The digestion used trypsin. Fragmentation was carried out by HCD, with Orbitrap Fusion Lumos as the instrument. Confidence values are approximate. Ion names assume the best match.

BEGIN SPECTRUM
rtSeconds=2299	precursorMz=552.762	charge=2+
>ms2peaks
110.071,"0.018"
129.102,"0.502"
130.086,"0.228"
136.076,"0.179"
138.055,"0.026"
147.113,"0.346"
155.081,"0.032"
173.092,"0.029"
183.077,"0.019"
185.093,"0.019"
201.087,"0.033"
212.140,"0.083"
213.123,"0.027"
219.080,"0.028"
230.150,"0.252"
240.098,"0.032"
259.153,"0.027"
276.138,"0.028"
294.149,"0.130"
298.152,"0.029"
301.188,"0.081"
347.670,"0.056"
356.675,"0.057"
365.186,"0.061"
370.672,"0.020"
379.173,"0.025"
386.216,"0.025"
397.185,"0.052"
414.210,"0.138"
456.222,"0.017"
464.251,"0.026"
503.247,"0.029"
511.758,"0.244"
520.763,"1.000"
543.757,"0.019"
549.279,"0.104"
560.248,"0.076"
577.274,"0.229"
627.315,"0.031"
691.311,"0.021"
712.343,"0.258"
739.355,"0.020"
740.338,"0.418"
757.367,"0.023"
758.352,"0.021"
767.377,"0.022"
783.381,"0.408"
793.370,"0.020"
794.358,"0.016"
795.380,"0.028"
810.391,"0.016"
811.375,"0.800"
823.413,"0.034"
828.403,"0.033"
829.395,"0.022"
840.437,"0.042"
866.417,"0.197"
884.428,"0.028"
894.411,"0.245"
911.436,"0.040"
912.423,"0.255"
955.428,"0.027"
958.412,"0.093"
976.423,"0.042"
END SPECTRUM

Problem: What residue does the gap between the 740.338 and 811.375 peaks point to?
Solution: The gap comes to 71.037. The residue that fits is alanine (A), residue mass 71.037.

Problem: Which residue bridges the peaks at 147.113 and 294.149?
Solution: A difference of 147.036 is observed; it matches methionine (M) with oxidation, residue mass 147.035.

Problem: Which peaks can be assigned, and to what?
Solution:
  147.113 y1 +K
  294.149 y2 +M[Oxidation]
  365.186 y3 +A
  691.311 y5 +YY
  503.247 y8++ +TGR
  201.087 b2 +[Formyl]-AT
  414.210 b4 +GR
  577.274 b5 +Y
  740.338 b6 +Y
  370.672 b6++
  811.375 b7 +A
  958.412 b8 +M[Oxidation]
  129.102 y1-H2O
  130.086 y1-NH3
  230.150 y2-CH4SO
  276.138 y2-H2O
  301.188 y3-CH4SO
  464.251 y4-CH4SO
  627.315 y5-CH4SO
  840.437 y7-CH4SO
  183.077 b2-H2O
  240.098 b3-H2O
  397.185 b4-NH3
  560.248 b5-NH3
  793.370 b7-H2O
  894.411 b8-CH4SO
  173.092 a2
  386.216 a4
  549.279 a5
  712.343 a6
  783.381 a7
  520.763 prec-CH4SO++
  543.757 prec-H2O++
  136.076 imm(Y)

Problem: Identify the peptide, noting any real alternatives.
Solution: [Formyl]-ATGRYYAM[Oxidation]K
Certainty: 90%
Next best: nothing close

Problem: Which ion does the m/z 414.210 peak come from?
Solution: The ion observed at m/z 414.210 is b4. It represents the first 4 residues (ATGR), charge 1+.